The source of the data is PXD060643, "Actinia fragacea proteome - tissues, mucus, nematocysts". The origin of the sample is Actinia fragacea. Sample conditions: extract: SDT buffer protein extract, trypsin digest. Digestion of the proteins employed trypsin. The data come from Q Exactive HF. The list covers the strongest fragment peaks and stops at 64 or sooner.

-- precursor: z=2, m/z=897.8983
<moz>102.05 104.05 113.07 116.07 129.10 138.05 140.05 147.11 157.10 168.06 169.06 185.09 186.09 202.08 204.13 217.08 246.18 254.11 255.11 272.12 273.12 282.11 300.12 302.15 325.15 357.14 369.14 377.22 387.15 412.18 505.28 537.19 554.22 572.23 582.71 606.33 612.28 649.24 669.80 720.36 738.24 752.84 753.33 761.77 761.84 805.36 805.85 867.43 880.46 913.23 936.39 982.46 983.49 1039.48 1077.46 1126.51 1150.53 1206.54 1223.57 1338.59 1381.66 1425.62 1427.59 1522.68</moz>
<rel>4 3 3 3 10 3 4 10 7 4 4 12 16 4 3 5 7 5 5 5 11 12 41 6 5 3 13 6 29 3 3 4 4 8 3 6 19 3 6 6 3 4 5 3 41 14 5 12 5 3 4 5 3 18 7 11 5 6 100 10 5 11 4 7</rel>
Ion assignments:
- 147.11: y(1)
- 246.18: y(2)
- 377.22: y(3)
- 505.28: y(4)
- 606.33: y(5)
- 720.36: y(6)
- 867.43: y(7)
- 982.46: y(8)
- 1039.48: y(9)
- 1126.51: y(10)
- 1223.57: y(11)
- 612.28: y(11)²⁺
- 1338.59: y(12)
- 669.80: y(12)²⁺
- 1425.62: y(13)
- 1522.68: y(14)
- 761.84: y(14)²⁺
- 805.36: y(15)²⁺
- 186.09: b(2)
- 273.12: b(3)
- 572.23: b(6)
- 129.10: y(1)-H2O
- 1206.54: y(11)-NH3
- 752.84: y(14)-H2O²⁺
- 753.33: y(14)-NH3²⁺
- 169.06: b(2)-NH3
- 255.11: b(3)-H2O
- 554.22: b(6)-H2O
- 157.10: internal-SP-CO
- 185.09: internal-SP
- 202.08: internal-NS
- 254.11: internal-SPS-H2O
- 272.12: internal-SPS
- 282.11: internal-PSD-H2O
- 300.12: internal-PSD
- 357.14: internal-DPSG
- 387.15: internal-SPSD
- 104.05: immonium M
Possible identities:
#1 ANSPSDPSGDFNTQMVK	0.99
Modified residues: none
Formula: C74H115N21O29S
Monoisotopic mass: 1793.7890 Da
Error: -3.9 ppm
Intensity explained: 81%
Cleavages seen: 15 of 16
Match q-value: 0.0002